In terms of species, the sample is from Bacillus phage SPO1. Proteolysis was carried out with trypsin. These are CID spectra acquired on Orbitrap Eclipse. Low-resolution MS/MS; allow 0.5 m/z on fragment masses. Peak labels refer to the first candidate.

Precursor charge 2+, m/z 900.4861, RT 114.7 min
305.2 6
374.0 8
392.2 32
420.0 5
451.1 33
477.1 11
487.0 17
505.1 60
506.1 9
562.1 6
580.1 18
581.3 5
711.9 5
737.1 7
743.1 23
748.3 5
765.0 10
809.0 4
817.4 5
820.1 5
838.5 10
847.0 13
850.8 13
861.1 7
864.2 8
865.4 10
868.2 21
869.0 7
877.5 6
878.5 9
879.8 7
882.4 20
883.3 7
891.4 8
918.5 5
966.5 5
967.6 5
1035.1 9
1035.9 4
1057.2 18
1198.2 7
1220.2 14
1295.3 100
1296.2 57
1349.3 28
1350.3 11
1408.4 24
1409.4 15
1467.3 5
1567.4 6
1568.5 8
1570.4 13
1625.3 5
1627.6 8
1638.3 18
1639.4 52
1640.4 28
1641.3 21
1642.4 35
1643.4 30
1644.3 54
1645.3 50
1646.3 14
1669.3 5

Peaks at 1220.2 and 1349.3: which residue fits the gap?
Gap: 129.1 | Match: glutamate (E) | Residue mass: 129.0

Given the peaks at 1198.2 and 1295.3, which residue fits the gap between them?
Subtraction gives 97.1, which matches the residue mass of proline (P) (97.1).

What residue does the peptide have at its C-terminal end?
Lysine (K)

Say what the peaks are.
451.1: y1 | 580.1: y2 | 743.1: y3 | 1035.1: y5 | 1198.2: y6 | 1295.3: y7 | 1408.4: y8 | 392.2: b1 | 505.1: b2 | 765.0: b4 | 1057.2: b6 | 1220.2: b7 | 1349.3: b8 | 562.1: y2-H2O | 487.0: b2-H2O | 477.1: a2 | 737.1: a4 | 891.4: prec-H2O++ | 506.1: b2 isotope | 581.3: y2 isotope | 1035.9: y5 isotope | 1296.2: y7 isotope | 1350.3: b8 isotope | 1409.4: y8 isotope

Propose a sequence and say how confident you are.
[+304.2071]-SLPYEYYEK[+304.2071]
Posterior probability: 0.99

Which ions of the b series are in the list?
b1, b2, b4, b6, b7 and b8.

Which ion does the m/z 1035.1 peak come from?
m/z 1035.1 is identified as y5, representing the last 5 residues (EYYEK), charge 1+.

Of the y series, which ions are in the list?
y1, y2, y3, y5, y6, y7 and y8.

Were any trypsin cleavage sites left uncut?
Missed sites: 0.